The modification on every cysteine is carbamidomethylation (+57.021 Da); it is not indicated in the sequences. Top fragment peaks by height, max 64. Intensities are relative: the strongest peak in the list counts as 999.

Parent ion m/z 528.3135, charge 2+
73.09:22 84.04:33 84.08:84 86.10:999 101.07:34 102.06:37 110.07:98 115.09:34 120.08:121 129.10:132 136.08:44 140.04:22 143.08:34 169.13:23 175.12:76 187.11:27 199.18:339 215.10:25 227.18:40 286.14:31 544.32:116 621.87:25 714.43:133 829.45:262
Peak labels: 175.12: y1 | 544.32: y6 | 714.43: y8 | 829.45: y9 | 227.18: b2 | 199.18: a2 | 286.14: int IDG | 86.10: immonium L/I
First choice: LIDGLGGVGVR
Match confidence: 90%
PTMs: none
Molecular formula: C46H82N14O14
Precursor mass error: -1.0 ppm
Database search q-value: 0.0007
Residues whose order the peaks leave open: G4-L5, G6-V10

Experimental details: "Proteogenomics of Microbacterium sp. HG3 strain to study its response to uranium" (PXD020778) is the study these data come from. Sample: Microbacterium sp. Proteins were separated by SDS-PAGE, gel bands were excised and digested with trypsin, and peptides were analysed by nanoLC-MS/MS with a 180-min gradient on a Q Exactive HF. The sample: strain: HG3. The digestion used trypsin. Source instrument: Q Exactive HF.